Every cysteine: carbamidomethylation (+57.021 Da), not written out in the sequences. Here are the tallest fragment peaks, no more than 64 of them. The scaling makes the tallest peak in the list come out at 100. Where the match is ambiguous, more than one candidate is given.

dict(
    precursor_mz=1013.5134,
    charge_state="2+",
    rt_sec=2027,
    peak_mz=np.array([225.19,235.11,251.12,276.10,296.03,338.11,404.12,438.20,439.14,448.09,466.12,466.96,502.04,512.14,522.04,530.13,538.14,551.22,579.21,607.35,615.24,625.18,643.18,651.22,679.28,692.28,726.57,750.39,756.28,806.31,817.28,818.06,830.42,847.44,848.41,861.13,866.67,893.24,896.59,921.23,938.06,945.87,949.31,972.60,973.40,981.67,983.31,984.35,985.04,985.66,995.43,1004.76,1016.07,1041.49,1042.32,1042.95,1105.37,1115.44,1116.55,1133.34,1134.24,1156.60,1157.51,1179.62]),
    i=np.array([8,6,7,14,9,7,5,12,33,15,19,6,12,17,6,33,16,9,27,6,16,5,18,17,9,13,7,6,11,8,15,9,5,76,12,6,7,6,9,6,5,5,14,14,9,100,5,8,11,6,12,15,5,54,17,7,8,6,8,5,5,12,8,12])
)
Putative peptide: SM(+15.99)ASHILNDGHPVLVYTR
How sure: high
Other contenders: -
Mods: oxidation on M2 | Elemental formula: C88H140N26O27S | Error: +1.0 ppm | Bond coverage: 14 of 17 | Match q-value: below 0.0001 | Species: Bacillus subtilis | Order taken from the database: S1-M2, A3-S4, T17-R18
Annotation:
- 235.11: b2
- 276.10: y2
- 439.14: y3
- 502.04: a5
- 512.14: b5-H2O
- 530.13: b5
- 538.14: y4
- 579.21: y10++
- 615.24: a6
- 625.18: b6-H2O
- 643.18: b6
- 651.22: y5
- 692.28: y12++
- 750.39: y6
- 756.28: b7
- 817.28: y14++
- 830.42: y7-NH3
- 847.44: y7
- 848.41: y7 isotope
- 896.59: y16++
- 984.35: y8
- 1004.76: parent-H2O++
- 1041.49: y9
- 1156.60: y10
- 1157.51: y10 isotope

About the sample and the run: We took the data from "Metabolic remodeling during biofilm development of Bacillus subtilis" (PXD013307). Species of origin: Bacillus subtilis subsp. subtilis NCIB 3610 = ATCC 6051 = DSM 10. Conditions of this sample: strain: NCIB 3610; material: pellicle biofilm cells; time: 32 h. Digestion was done with trypsin. Fragmentation | HCD. Fragments were measured at unit resolution, so match them within 0.5 m/z.